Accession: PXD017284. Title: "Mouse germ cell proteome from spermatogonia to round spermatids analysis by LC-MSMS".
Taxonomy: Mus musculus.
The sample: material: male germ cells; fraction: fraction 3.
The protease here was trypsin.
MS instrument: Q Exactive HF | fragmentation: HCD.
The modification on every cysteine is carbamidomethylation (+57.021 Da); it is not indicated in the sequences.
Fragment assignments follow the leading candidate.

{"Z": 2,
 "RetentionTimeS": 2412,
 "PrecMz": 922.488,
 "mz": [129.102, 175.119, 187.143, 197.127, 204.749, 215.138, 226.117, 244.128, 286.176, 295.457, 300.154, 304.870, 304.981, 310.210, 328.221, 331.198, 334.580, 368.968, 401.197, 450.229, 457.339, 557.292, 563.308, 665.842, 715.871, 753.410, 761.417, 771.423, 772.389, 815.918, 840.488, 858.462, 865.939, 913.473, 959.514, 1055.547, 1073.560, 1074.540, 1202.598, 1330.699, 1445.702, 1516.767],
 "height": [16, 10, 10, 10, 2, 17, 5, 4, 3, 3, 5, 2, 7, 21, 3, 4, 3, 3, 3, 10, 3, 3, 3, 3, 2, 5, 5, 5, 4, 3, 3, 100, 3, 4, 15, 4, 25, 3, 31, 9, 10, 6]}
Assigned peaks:
ion	m/z
y1	175.119
a2	187.143
b2-H2O	197.127
b2	215.138
internal DK	244.128
internal TLA	286.176
internal LAD	300.154
b3-H2O	310.210
b3	328.221
y4	450.229
y5	563.308
y12²⁺	665.842
b7-H2O	753.410
y7	761.417
b7	771.423
y8	858.462
y16²⁺	865.939
p-H2O²⁺	913.473
y9	959.514
y10-H2O	1055.547
y10	1073.560
y11	1202.598
y12	1330.699
y13	1445.702
y14	1516.767
Interpretation: LTLADKENTPPTLSSTR, 99%
Chemical formula: C78H134N22O29; Matched intensity: 83%; Cleavages seen: 13 of 16; From protein: Ribonucleoside-diphosphate reductase subunit M2 (Rrm2, P11157); Protein positions: 25-41; Observed mass: 1842.961 Da; Order taken from the database: P11-T12, S14-T16